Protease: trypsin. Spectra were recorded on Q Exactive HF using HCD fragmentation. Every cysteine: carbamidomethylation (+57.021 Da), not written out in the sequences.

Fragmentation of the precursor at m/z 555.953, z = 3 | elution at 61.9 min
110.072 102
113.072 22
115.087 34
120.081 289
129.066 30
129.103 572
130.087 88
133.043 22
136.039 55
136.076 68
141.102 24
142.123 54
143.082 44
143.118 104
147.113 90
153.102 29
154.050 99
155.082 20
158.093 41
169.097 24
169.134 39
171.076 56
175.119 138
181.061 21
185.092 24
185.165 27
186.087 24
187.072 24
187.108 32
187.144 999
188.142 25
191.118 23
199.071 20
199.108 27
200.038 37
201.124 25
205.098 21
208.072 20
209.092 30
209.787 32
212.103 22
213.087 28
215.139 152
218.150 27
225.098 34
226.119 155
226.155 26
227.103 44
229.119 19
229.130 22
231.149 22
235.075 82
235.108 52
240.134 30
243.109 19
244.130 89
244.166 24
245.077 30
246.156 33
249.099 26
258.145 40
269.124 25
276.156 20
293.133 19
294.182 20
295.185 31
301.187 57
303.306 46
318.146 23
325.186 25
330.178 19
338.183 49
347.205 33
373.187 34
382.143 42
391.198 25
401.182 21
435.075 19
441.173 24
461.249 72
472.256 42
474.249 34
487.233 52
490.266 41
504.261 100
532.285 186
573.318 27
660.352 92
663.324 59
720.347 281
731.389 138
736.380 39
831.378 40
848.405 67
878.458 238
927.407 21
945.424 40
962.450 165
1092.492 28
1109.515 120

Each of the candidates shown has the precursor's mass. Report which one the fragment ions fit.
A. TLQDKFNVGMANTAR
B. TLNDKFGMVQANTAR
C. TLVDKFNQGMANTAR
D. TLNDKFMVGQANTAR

TLVDKFNQGMANTAR, labeled C.

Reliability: confident
Identified fragments:
120.081	imm(F)
158.093	y1-NH3+
175.119	y1+
186.087	int(QG)
187.144	a2+
215.139	b2+
229.130	y2-NH3+
243.109	int(NQ)
244.130	int(DK)
246.156	y2+
330.178	y3-NH3+
347.205	y3+
391.198	int(DKF)
461.249	y4+
490.266	int(VDKF)
532.285	y5+
663.324	y6+
720.347	y7+
831.378	y8-NH3+
848.405	y8+
945.424	y9-NH3+
962.450	y9+
1092.492	y10-NH3+
1109.515	y10+